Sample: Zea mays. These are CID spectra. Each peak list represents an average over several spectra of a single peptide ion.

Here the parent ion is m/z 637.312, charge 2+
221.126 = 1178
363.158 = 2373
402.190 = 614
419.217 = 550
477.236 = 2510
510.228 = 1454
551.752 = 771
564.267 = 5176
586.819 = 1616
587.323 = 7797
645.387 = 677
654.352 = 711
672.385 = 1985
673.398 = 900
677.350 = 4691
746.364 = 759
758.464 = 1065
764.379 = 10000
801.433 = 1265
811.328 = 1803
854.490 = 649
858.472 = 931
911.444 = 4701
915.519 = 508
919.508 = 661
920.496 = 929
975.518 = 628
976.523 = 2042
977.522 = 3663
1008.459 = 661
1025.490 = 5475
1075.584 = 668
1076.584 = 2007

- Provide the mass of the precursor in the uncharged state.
  (m/z − 1.00728) × 2 = 1272.609 Da.

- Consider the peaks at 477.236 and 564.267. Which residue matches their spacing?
  Gap: 87.031 | Match: serine (S) | Residue mass: 87.032

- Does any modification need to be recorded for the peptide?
  Nope.

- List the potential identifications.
  TFNFSLSGASSR, probability 99%

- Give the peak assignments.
  a2 221.126
b3 363.158
y5 477.236
b4 510.228
y6 564.267
y7 677.350
y8-H2O 746.364
y8 764.379
y9 911.444
y10-NH3 1008.459
y10 1025.490

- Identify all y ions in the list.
  y5, y6, y7, y8, y9 and y10.

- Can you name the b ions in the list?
  b3 and b4.

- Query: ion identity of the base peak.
  That's y8 at m/z 764.379, in other words the last 8 residues (SLSGASSR), charge 1+.

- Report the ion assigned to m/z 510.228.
  The peak at m/z 510.228 is b4: the first 4 residues (TFNF), charge 1+.